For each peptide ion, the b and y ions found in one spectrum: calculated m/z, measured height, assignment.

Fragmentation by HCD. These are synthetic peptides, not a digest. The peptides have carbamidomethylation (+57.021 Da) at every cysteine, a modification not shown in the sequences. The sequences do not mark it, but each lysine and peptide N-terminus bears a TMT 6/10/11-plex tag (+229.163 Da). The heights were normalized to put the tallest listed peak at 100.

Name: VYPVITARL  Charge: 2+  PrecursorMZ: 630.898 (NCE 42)
132.102	1	y1+
288.203	6	y2+
329.239	100	b1+
359.240	8	y3+
385.250	3	y7++
460.288	11	y4+
492.302	91	b2+
565.350	6	b8++
573.372	9	y5+
589.355	10	b3+
672.440	5	y6+
688.423	65	b4+
769.493	34	y7+
801.507	16	b5+
902.555	5	b6+
932.556	25	y8+

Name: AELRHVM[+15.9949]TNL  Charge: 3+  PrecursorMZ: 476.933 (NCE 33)
132.102	30	y1+
246.145	10	y2+
301.207	3	b1+
347.193	2	y3+
350.221	19	b4++
418.751	81	b5++
430.250	41	b2+
468.285	100	b6++
541.803	68	b7++
543.334	3	b3+
592.326	36	b8++
649.348	94	b9++
699.435	8	b4+

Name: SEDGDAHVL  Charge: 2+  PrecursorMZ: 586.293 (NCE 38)
231.170	3	y2+
368.229	4	y3+
439.266	2	y4+
446.245	2	b2+
471.212	38	b7++
520.746	4	b8++
561.272	12	b3+
618.293	2	b4+
733.320	64	b5+
804.357	100	b6+
941.416	4	b7+

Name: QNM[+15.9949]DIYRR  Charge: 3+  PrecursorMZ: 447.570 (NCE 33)
175.119	16	y1+
247.645	3	y3++
304.187	100	y4++
331.220	2	y2+
358.229	9	b1+
361.701	5	y5++
472.272	16	b2+
494.283	6	y3+
583.795	3	b7++
607.367	2	y4+
734.334	7	b4+

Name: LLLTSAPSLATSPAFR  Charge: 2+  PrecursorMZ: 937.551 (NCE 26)
175.119	15	y1+
322.187	2	y2+
343.254	60	b1+
456.338	65	b2+
490.277	14	y4+
569.422	72	b3+
577.309	8	y5+
670.470	42	b4+
678.357	7	y6+
749.394	9	y7+
757.502	32	b5+
828.539	82	b6+
862.478	4	y8+
949.510	3	y9+
1012.624	4	b8+
1046.563	100	y10+
1117.600	26	y11+
1196.745	6	b10+
1204.632	36	y12+
1297.793	6	b11+
1305.680	57	y13+
1384.825	10	b12+
1418.764	35	y14+
1531.848	32	y15+
1699.983	4	b15+

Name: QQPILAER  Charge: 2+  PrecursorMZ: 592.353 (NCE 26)
175.119	100	y1+
358.229	64	b1+
375.199	8	y3+
486.287	56	b2+
583.340	31	b3+
696.424	38	b4+
698.420	60	y6+
809.508	25	b5+
826.478	31	y7+
880.545	26	b6+
1009.588	86	b7+

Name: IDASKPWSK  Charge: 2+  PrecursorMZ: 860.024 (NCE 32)
343.254	27	b1+
376.276	27	y1+
458.281	55	b2+
463.308	16	y2+
487.308	5	b5++
529.318	11	b3+
552.352	11	y5++
595.869	11	y6++
616.350	8	b4+
628.874	4	b7++
631.387	78	y7++
649.387	4	y3+
672.390	9	b8++
688.901	19	y8++
746.440	100	y4+
973.608	57	b5+
1103.698	6	y5+
1190.730	8	y6+
1256.740	6	b7+
1261.767	22	y7+
1343.772	5	b8+
1376.794	19	y8+